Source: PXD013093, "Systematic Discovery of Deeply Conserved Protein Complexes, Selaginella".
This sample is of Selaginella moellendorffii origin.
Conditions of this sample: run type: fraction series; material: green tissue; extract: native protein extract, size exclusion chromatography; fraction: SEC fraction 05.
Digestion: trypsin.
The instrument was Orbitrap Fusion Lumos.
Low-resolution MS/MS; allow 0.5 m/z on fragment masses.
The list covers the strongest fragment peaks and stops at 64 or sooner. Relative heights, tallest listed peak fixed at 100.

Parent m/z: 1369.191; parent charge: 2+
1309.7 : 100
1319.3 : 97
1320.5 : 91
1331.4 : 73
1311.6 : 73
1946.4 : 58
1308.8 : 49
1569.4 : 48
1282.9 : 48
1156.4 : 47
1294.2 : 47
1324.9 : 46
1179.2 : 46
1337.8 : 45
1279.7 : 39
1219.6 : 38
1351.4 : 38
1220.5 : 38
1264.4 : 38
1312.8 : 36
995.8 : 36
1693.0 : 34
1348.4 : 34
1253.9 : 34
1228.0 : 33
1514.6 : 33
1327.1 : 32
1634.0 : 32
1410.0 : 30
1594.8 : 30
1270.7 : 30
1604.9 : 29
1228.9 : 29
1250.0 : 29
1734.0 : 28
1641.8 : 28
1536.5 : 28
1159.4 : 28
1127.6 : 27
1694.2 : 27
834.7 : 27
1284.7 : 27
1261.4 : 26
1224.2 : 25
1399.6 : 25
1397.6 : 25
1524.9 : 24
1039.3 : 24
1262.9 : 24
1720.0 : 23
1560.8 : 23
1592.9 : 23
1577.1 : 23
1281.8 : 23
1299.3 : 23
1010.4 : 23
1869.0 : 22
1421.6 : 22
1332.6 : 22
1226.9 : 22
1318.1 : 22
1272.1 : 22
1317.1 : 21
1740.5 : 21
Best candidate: VIDVFAM(ox)PQSGTGVSVEAVDPVFQTK, very likely
Chemical formula: C122H193N29O40S
Calculated monoisotopic mass: 2736.3680 Da
Bonds covered: 1 of 25
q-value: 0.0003
Organism: Selaginella moellendorffii
Observed mass: 2736.367 Da
Stretches of unproven order: V1-I2, D3-K26
Assigned peaks:
  1262.9 y(24)++
  1319.3 y(12)+ or b(13)+